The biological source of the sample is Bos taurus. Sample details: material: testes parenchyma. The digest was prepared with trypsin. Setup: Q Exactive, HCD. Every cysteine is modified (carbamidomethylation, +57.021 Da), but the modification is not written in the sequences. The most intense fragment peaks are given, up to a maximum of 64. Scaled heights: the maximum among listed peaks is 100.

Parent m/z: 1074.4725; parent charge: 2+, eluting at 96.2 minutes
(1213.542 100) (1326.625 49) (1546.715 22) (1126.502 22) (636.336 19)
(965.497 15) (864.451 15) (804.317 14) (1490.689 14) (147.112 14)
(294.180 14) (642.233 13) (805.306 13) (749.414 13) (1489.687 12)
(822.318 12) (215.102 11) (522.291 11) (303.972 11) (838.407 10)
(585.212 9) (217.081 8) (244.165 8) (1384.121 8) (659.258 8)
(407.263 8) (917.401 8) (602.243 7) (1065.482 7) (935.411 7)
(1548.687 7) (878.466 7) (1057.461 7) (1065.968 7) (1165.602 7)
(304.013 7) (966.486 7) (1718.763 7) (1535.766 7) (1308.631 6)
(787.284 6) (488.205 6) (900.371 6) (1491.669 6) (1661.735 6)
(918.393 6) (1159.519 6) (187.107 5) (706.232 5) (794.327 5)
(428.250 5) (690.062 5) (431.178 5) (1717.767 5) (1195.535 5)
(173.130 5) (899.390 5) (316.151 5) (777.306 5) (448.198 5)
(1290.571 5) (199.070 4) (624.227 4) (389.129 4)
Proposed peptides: unidentified
Precursor neutral mass: 2146.930 Da